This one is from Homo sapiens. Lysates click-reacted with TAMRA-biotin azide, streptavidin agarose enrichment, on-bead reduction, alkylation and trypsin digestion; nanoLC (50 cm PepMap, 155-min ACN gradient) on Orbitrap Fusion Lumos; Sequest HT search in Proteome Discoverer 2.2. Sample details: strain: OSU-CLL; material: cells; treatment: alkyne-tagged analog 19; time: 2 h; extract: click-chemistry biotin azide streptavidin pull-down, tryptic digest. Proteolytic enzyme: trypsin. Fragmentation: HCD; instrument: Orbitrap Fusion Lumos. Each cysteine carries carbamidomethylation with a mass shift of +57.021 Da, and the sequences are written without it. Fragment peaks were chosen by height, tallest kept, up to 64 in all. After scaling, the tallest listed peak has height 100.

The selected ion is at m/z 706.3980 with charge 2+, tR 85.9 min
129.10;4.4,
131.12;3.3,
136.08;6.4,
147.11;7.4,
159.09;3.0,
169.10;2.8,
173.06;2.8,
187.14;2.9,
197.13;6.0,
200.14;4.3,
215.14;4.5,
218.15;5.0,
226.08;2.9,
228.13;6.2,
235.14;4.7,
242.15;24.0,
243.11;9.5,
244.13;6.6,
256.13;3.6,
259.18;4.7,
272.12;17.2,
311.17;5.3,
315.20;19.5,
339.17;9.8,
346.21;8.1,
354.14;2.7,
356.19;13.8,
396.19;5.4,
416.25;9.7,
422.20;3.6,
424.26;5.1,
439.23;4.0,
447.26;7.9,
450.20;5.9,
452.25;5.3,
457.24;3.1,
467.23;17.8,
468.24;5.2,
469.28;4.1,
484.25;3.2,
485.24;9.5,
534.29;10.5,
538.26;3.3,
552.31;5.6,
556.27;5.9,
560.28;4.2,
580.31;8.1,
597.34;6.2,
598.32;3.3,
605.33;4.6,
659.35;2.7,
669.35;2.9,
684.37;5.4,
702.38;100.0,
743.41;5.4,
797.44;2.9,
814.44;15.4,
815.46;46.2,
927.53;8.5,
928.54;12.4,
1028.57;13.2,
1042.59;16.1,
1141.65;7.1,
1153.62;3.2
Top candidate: GALQNIIPASTGAAK (99%)
Modifications: none
Theoretical neutral mass: 1410.7831 Da
Mass error: -1.2 ppm
Matched intensity: 60%
Bonds covered: 11 of 14
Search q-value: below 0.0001
Protein: Glyceraldehyde-3-phosphate dehydrogenase (GAPDH, P04406)
Protein's organism: Homo sapiens
Observed mass: 1410.781 Da
Order not shown by the fragments: G1-L3, G12-A13
Peak annotations:
129.10	y(1)-H2O
147.11	y(1)
169.10	internal PA
200.14	y(2)-H2O
218.15	y(2)
228.13	internal NI
242.15	b(3)
243.11	internal QN
256.13	internal PAS
346.21	y(4)
356.19	internal LQN
447.26	y(5)
467.23	b(5)-NH3
469.28	internal LQNI
484.25	b(5)
485.24	internal PASTGA
534.29	y(6)
580.31	b(6)-NH3
597.34	b(6)
605.33	y(7)
684.37	y(8)-H2O
702.38	y(8)
815.46	y(9)
928.54	y(10)
1042.59	y(11)
1153.62	y(12)-NH3